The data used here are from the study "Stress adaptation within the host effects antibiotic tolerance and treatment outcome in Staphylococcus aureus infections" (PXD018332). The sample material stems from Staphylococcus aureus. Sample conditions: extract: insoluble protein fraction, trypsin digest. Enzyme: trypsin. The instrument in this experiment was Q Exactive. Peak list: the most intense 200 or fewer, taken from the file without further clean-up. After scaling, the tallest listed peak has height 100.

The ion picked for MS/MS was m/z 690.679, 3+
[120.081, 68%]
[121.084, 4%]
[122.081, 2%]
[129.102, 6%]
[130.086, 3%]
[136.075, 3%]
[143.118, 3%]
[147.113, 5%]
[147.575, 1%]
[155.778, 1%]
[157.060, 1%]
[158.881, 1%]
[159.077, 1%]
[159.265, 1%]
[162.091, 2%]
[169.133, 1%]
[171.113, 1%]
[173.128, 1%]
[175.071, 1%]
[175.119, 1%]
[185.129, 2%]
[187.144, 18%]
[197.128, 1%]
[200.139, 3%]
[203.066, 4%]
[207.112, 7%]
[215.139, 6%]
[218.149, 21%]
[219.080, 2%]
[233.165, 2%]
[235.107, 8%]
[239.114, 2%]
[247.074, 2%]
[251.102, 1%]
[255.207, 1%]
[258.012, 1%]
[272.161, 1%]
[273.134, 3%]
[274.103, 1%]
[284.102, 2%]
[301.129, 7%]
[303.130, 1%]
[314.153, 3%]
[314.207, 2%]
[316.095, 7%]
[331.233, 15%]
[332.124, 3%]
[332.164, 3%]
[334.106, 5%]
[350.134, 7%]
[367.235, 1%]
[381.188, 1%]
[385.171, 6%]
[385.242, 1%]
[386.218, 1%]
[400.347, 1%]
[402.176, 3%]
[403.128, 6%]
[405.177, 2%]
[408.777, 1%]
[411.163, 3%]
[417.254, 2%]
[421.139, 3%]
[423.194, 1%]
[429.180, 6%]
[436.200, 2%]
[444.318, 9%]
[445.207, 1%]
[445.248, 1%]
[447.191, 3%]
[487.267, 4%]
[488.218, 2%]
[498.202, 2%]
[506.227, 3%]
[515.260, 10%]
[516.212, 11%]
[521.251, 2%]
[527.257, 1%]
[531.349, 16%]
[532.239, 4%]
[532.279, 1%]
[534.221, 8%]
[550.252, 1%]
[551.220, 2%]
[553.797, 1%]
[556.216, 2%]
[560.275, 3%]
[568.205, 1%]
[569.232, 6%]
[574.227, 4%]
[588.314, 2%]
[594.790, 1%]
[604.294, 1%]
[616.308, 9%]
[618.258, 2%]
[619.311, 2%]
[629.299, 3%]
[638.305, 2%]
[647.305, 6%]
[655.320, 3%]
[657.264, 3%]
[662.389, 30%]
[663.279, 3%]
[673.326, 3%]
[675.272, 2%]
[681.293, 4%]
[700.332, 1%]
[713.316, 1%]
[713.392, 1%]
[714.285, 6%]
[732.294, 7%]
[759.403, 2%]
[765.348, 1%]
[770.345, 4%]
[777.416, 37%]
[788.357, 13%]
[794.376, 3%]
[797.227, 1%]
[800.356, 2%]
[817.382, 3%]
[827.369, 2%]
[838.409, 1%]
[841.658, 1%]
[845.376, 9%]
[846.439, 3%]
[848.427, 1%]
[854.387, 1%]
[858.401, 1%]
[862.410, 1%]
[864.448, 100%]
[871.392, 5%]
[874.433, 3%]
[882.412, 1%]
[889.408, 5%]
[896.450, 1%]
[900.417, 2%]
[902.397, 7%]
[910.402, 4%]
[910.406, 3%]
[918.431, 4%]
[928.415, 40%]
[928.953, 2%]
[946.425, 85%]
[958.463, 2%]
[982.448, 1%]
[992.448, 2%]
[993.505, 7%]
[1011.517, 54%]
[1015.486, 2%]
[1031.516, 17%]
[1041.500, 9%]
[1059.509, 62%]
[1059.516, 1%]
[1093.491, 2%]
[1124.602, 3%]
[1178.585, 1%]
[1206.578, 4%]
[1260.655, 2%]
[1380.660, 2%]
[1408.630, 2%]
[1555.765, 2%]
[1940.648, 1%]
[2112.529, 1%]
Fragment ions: y1+ +K (147.113), y2+ +A (218.149), y3+ +I (331.233), y4+ +L (444.318), y5+ +S (531.349), y6+ +M (662.389), y7+ +D (777.416), y8+ +S (864.448), y9+ +F (1011.517), y10+ +L (1124.602), y15+ (1555.765), b2+ +TI (215.139), b4+ +YH (515.260), b5+ +T (616.308), b6+ +G (673.326), b7+ +D (788.357), b8+ +T (889.408), b8++ (445.207), b9+ +G (946.425), b10+ +L (1059.509), b11+ +F (1206.578), b12++ +S (647.305), b13+ +D (1408.630), b14++ +M (770.345), y1-H2O+ (129.102), y1-NH3+ (130.086), y2-H2O+ (200.139), y3-NH3+ (314.207), y7-H2O+ (759.403), y8-H2O+ (846.439), y9-H2O+ (993.505), y10-H2O++ (553.797), y13-NH3+ (1380.660), y16-NH3++ (838.409), b2-H2O+ (197.128), b6-H2O+ (655.320), b8-H2O+ (871.392), b8-H2O++ (436.200), b9-H2O+ (928.415), b10-H2O+ (1041.500), b10-H2O++ (521.251), b11-H2O++ (594.790), b12-H2O++ (638.305), a2+ (187.144), a4+ (487.267), a5+ (588.314), a9+ (918.431), a10+ (1031.516), a11+ (1178.585), int GL-CO (143.118), int TG (159.077), int GL (171.113), int SD-CO (175.071), int IA (185.129), int SD (203.066), int FS-CO (207.112), int MS (219.080), int FS (235.107), int HT (239.114), int DM (247.074), int TGL (272.161), int YH-CO (273.134), int TGD (274.103), int YH (301.129), int MSL-H2O (314.153), int SDM-H2O (316.095), int FSD-H2O (332.124), int MSL (332.164), int SDM (334.106), int FSD (350.134), int SLIA (385.242), int YHT (402.176), int HTGD (411.163), int SDMS (421.139), int MSLI (445.248), int DMSL (447.191), F immonium (120.081), Y immonium (136.075), F immonium isotope (121.084)
Candidate sequences:
#1 TIYHTGDTGLFSDMSLIAK (99%)
PTMs: none | Share of listed intensity explained: 80% | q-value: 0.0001 | Protein: UPF0173 metal-dependent hydrolase SAV1707 (SAV1707, P67325) | Location: 138-156 | Neutral mass: 2069.015 Da | Residues the ladder does not order: T1-I2, Y3-H4